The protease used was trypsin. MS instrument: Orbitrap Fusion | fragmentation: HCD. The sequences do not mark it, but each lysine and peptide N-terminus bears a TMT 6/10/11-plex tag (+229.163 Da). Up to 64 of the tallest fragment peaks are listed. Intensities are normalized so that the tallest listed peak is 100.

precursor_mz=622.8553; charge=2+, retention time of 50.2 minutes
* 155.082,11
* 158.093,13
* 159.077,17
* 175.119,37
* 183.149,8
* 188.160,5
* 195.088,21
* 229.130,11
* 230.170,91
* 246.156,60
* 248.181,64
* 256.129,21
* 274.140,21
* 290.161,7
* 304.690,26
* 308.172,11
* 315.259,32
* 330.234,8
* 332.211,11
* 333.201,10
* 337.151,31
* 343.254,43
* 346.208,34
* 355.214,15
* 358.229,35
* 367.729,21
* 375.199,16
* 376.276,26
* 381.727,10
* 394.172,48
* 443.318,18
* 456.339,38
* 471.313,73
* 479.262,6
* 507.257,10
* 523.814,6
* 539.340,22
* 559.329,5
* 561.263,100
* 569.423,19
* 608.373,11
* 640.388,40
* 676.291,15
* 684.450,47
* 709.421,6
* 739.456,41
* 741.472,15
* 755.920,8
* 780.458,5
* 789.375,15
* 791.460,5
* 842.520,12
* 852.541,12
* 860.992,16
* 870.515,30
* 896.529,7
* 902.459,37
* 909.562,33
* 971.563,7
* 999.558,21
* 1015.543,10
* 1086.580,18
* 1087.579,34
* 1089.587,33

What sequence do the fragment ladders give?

Given a precursor m/z of 622.8553 and a charge of 2+, the neutral mass equals 1243.696 Da.

Beginning at water plus a proton (19.018), read the y ions from the C-terminus:
y1 175.119: +156.101 = R
y2 246.156: +71.037 = A
y3 375.199: +129.043 = E
y(n) 561.263: +186.064 = a gap that could be W, or A + D, or E + G
y(n) 676.291: +115.028 = D
y(n) 789.375: +113.084 = L/I
y(n) 902.459: +113.084 = L/I
From the final y ion to the full peptide (MH+): 342.24 = L/I with the terminal +229.16

Reading from the N-terminal end, the b series starts at a proton (1.007):
b1 343.254: +342.247 = L/I with the terminal +229.16
b2 456.339: +113.085 = L/I
b3 569.423: +113.084 = L/I
b4 684.450: +115.027 = D
b5 741.472: +57.022 = G
b6 870.515: +129.043 = E
b7 999.558: +129.043 = E
(MH+ - H2O) less the final b ion: 227.13 = a gap that could be A + R, or L/I + N, or Q + V

Peptide match ILIDGEEAR; calc. mass 1243.698 Da. Caveat: nothing in these steps tells L from I.

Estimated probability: 99%
Fragment assignments: y1-NH3 (158.093) | y1 (175.119) | y2-NH3 (229.130) | whole tag (230.170) | y2 (246.156) | a1 (315.259) | b1 (343.254) | y3 (375.199) | b2 (456.339) | y5 (561.263) | b3 (569.423) | y6 (676.291) | b4 (684.450) | b5 (741.472) | y7 (789.375) | a6 (842.520) | b6 (870.515) | y8 (902.459) | a7 (971.563) | b7 (999.558)